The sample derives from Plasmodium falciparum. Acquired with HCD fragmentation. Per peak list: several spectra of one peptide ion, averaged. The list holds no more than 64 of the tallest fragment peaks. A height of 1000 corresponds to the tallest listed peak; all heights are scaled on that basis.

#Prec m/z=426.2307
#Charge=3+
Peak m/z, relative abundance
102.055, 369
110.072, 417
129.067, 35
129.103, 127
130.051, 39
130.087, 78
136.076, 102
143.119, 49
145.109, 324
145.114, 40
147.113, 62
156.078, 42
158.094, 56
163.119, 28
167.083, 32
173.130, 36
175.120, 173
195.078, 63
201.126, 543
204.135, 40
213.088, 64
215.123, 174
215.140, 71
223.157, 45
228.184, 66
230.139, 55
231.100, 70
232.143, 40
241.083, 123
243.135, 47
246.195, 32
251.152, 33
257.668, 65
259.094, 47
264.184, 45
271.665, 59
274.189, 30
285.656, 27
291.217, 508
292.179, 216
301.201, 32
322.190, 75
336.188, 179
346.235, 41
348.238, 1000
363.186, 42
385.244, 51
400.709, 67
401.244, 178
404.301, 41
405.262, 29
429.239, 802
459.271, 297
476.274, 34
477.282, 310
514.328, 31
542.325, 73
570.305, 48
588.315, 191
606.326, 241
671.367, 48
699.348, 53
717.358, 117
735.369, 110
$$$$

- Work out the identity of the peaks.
  y1 = 291.217 | y2 = 348.238 | y3 = 477.282 | y4 = 606.326 | y5 = 735.369 | b1 = 292.179 | b2 = 429.239 | b2²⁺ = 215.123 | b3 = 542.325 | b3²⁺ = 271.665 | b4 = 671.367 | b4²⁺ = 336.188 | b5²⁺ = 400.709 | y1-NH3 = 274.189 | y3-H2O = 459.271 | y3-H2O²⁺ = 230.139 | y4-H2O = 588.315 | y5-H2O = 717.358 | a1 = 264.184 | a2 = 401.244 | a3 = 514.328 | int IE-CO = 215.140 | int HI-CO = 223.157 | int EE-CO = 231.100 | int EE-H2O = 241.083 | int IE = 243.135 | int HI = 251.152 | int EE = 259.094 | E immonium = 102.055 | H immonium = 110.072 | tag ion = 145.109

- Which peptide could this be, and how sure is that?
  [+144.1021]-FHIEEEGK[+144.1021] - very high